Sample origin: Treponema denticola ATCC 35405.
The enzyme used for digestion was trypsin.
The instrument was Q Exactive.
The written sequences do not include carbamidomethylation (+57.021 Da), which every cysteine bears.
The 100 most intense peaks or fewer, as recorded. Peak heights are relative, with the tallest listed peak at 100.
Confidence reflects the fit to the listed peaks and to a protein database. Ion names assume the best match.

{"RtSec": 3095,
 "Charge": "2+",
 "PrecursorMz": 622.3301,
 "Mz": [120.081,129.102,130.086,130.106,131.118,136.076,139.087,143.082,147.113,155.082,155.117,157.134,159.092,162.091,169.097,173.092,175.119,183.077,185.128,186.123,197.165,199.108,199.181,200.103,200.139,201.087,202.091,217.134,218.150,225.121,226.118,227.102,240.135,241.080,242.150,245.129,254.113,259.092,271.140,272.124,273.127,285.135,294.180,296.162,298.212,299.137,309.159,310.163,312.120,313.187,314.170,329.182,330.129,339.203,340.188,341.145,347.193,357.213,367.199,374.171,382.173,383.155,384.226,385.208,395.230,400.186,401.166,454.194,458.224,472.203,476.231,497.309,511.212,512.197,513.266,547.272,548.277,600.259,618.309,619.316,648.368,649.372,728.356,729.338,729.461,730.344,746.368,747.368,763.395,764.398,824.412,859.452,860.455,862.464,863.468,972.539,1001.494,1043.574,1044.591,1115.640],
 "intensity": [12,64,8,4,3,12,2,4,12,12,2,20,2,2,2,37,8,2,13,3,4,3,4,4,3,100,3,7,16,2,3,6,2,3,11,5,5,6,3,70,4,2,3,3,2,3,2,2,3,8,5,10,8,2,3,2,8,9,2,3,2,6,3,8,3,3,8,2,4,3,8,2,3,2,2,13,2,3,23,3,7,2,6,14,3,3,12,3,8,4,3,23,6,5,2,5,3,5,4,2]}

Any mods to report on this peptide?
Nope.

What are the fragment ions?
129.102 (y1-H2O+) | 130.086 (y1-NH3+) | 130.106 (y1-H2O+ 13C) | 143.082 (internal AA) | 147.113 (y1+) | 157.134 (internal AI-CO) | 173.092 (a2+) | 183.077 (b2-H2O+) | 185.128 (internal AI) | 200.103 (internal QA) | 200.139 (y2-H2O+) | 201.087 (b2+) | 202.091 (b2+ 13C) | 218.150 (y2+) | 241.080 (internal EE-H2O) | 242.150 (internal LQ) | 254.113 (b3-H2O+) | 259.092 (internal EE) | 271.140 (internal QAA) | 272.124 (b3+) | 273.127 (b3+ 13C) | 296.162 (internal EAI-H2O) | 298.212 (internal AIL) | 312.120 (internal AEE-H2O) | 313.187 (internal LQA) | 314.170 (internal EAI) | 329.182 (y3-H2O+) | 330.129 (internal AEE) | 347.193 (y3+) | 357.213 (a4+) | 367.199 (b4-H2O+) | 384.226 (internal LQAA) | 385.208 (b4+) | 401.166 (internal AAEE) | 458.224 (y4-H2O+) | 476.231 (y4+) | 547.272 (y5+) | 548.277 (y5+ 13C) | 618.309 (y6+) | 619.316 (y6+ 13C) | 728.356 (y7-H2O+) | 729.338 (y7-NH3+) | 730.344 (y7-NH3+ 13C) | 746.368 (y7+) | 747.368 (y7+ 13C) | 859.452 (y8+) | 860.455 (y8+ 13C) | 972.539 (y9+) | 1043.574 (y10+)

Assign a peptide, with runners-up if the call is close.
* AEAILQAAEEAK [0.99]

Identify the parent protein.
Citrate lyase, beta subunit (citE, Q73M77), residues 242 to 253.

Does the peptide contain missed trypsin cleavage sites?
It has none.